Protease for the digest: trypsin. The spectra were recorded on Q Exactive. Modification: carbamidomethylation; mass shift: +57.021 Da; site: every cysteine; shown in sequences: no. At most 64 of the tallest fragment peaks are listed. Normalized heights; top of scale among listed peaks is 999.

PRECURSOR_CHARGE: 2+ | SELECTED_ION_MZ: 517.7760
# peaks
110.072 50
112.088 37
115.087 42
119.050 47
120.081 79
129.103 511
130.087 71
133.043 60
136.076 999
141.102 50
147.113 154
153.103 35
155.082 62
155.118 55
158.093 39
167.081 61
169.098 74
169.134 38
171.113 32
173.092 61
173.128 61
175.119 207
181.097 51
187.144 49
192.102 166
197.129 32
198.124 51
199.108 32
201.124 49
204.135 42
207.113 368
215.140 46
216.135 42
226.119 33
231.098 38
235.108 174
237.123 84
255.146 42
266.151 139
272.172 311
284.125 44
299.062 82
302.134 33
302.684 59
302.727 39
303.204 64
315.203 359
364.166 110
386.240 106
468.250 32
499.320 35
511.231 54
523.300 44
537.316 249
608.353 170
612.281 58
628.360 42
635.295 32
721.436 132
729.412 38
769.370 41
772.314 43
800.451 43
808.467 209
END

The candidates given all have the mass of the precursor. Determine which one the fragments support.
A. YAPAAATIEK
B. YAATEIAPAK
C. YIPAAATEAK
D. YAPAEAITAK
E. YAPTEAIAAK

Option B.

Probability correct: 0.90
Fragment assignments: y1-H2O at 129.10, y1-NH3 at 130.09, Y immonium at 136.08, y1 at 147.11, y2-NH3 at 201.12, a2 at 207.11, b2 at 235.11, int(ATE-H2O) at 284.13, int(ATE) at 302.13, y3 at 315.20, y4 at 386.24, y5 at 499.32, y6 at 628.36, y7 at 729.41, y8 at 800.45